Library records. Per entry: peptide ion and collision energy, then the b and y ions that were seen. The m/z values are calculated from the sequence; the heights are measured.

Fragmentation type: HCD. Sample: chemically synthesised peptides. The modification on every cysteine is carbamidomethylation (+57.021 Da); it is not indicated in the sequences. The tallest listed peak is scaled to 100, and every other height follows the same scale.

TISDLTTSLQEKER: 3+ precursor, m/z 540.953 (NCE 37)
175.119 | 40 <y1>
215.139 | 46 <b2>
304.162 | 13 <y2>
401.725 | 4 <y6^2>
417.198 | 14 <b4>
432.257 | 25 <y3>
445.241 | 16 <y7^2>
495.764 | 20 <y8^2>
546.288 | 27 <y9^2>
561.299 | 32 <y4>
602.830 | 17 <y10^2>
660.344 | 9 <y11^2>
689.358 | 44 <y5>
703.860 | 19 <y12^2>
802.442 | 42 <y6>
889.474 | 92 <y7>
990.521 | 100 <y8>
1091.569 | 68 <y9>
1204.653 | 10 <y10>

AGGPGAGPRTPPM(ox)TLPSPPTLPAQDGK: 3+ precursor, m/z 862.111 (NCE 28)
129.066 | 1 <b2>
147.113 | 1 <y1>
186.087 | 1 <b3>
204.134 | 4 <y2>
283.140 | 2 <b4>
319.161 | 2 <y3>
340.162 | 4 <b5>
411.199 | 12 <b6>
447.220 | 1 <y4>
460.241 | 3 <b11^2>
463.751 | 4 <y9^2>
468.220 | 3 <b7>
508.767 | 2 <b12^2>
512.277 | 100 <y10^2>
518.257 | 3 <y5>
555.793 | 3 <y11^2>
582.285 | 14 <b13^2>
604.320 | 27 <y12^2>
615.310 | 33 <y6>
632.809 | 37 <b14^2>
660.862 | 4 <y13^2>
689.351 | 28 <b15^2>
721.374 | 2 <b9>
728.394 | 4 <y7>
737.877 | 2 <b16^2>
781.393 | 3 <b17^2>
822.422 | 9 <b10>
829.441 | 2 <y8>
829.920 | 1 <b18^2>
881.956 | 1 <y17^2>
919.474 | 1 <b11>
926.494 | 10 <y9>
985.512 | 1 <b21^2>
1023.547 | 38 <y10>
1059.057 | 1 <y20^2>
1087.567 | 3 <y21^2>
1110.579 | 8 <y11>
1151.597 | 1 <y23^2>
1163.563 | 3 <b13>
1207.632 | 77 <y12>
1264.610 | 4 <b14>
1320.716 | 1 <y13>
1377.694 | 21 <b15>
1421.763 | 1 <y14>
1561.779 | 4 <b17>

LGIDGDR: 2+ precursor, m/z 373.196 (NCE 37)
171.113 | 16 <b2>
175.119 | 68 <y1>
290.146 | 2 <y2>
347.167 | 100 <y3>
462.194 | 38 <y4>
575.278 | 11 <y5>
632.300 | 48 <y6>

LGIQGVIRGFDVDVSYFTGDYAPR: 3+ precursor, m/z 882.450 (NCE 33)
171.113 | 15 <b2>
175.119 | 16 <y1>
272.172 | 22 <y2>
284.197 | 11 <b3>
343.209 | 9 <y3>
506.272 | 56 <y4>
568.345 | 8 <b6>
578.827 | 27 <b11^2>
621.299 | 11 <y5>
678.321 | 60 <y6>
685.875 | 39 <b13^2>
778.925 | 8 <b15^2>
779.368 | 93 <y7>
926.437 | 100 <y8>
1039.503 | 12 <y18^2>
1089.500 | 41 <y9>
1117.547 | 35 <y20^2>
1156.647 | 21 <b11>
1176.532 | 64 <y10>
1181.577 | 23 <y21^2>
1275.600 | 13 <y11>
1370.743 | 38 <b13>
1390.627 | 11 <y12>

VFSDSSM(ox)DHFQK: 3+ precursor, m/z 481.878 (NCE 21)
147.113 | 5 <y1>
247.144 | 14 <b2>
498.216 | 9 <y8^2>
555.730 | 5 <y9^2>
599.246 | 100 <y10^2>
672.780 | 32 <y11^2>

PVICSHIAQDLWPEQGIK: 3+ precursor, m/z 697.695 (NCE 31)
147.113 | 16 <y1>
197.128 | 36 <b2>
260.197 | 4 <y2>
310.213 | 10 <b3>
317.218 | 8 <y3>
336.190 | 10 <y6^2>
347.671 | 14 <b6^2>
404.213 | 10 <b7^2>
439.731 | 9 <b8^2>
445.277 | 8 <y4>
470.243 | 9 <b4>
503.761 | 5 <b9^2>
543.285 | 7 <y9^2>
561.274 | 65 <b10^2>
574.320 | 5 <y5>
617.816 | 7 <b11^2>
671.372 | 100 <y6>
694.334 | 20 <b6>
710.856 | 7 <b12^2>
767.904 | 4 <y13^2>
807.418 | 10 <b7>
811.420 | 8 <y14^2>
857.452 | 33 <y7>
878.455 | 6 <b8>
947.978 | 19 <y16^2>
970.536 | 8 <y8>
997.512 | 8 <y17^2>
1085.563 | 11 <y9>
1121.541 | 12 <b10>
1213.621 | 5 <y10>
1234.625 | 14 <b11>
1284.658 | 15 <y11>

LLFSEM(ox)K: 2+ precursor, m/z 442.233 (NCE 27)
147.113 | 1 <y1>
227.175 | 32 <b2>
294.148 | 10 <y2>
329.149 | 5 <y5^2>
374.244 | 1 <b3>
385.691 | 2 <y6^2>
423.191 | 3 <y3>
461.276 | 1 <b4>
510.223 | 19 <y4>
657.291 | 100 <y5>
770.375 | 17 <y6>